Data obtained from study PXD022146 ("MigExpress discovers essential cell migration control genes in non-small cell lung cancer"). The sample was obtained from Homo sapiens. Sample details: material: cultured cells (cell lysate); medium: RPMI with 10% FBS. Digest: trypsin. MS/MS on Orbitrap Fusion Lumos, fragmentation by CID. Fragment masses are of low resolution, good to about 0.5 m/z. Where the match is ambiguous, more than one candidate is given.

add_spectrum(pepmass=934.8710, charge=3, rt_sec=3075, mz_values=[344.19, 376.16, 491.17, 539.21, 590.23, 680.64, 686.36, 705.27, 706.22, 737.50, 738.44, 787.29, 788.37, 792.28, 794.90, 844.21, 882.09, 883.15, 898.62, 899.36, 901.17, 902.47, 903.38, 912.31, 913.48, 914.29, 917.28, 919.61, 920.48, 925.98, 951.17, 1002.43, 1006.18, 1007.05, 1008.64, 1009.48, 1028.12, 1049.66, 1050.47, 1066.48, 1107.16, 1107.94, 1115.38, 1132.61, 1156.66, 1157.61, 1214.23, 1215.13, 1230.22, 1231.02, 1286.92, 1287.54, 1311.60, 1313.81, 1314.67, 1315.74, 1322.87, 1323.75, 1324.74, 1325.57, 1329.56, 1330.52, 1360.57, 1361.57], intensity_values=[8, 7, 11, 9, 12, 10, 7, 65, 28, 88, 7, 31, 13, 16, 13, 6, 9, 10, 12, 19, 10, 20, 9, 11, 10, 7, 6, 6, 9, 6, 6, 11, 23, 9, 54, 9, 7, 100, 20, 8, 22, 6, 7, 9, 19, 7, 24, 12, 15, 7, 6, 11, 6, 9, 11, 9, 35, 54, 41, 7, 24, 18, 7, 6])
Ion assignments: 376.16 [y1 +K(tmt)], 539.21 [y2 +Y], 686.36 [y3 +F], 787.29 [y4 +T], 902.47 [y5 +D], 1360.57 [y7 +TK(tmt)], 737.50 [y8(2+) +I], 794.90 [y9(2+) +D], 901.17 [y11(2+) +IV], 1006.18 [y13(2+) +PI], 1049.66 [y14(2+) +S], 1107.16 [y15(2+) +D], 1156.66 [y16(2+) +V], 1230.22 [y17(2+) +F], 344.19 [b1 +(tmt)-N], 491.17 [b2 +F], 590.23 [b3 +V], 705.27 [b4 +D], 792.28 [b5 +S], 1002.43 [b7 +PI], 1115.38 [b8 +I], 1329.56 [b10 +VD], 951.17 [b13(2+) +ITK(tmt)], 1008.64 [b14(2+) +D], 1132.61 [b16(2+) +TF], 1214.23 [b17(2+) +Y], 1311.60 [b10-18], 706.22 [b4 isotope], 788.37 [y4 isotope], 903.38 [y5 isotope], 1330.52 [b10 isotope], 1361.57 [y7 isotope]
Top hit: (tmt)-NFVDSPIIVDITK(tmt)DTFYK(tmt) 99%
Modified residues: a TMT 6/10/11-plex tag on the N-terminus, a TMT 6/10/11-plex tag on K13 and a TMT 6/10/11-plex tag on K18; Theoretical neutral mass: 2801.5824 Da; Intensity explained: 64%; Cleavages seen: 15 of 17; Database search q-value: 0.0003; Order taken from the database: P6-I7, T12-K13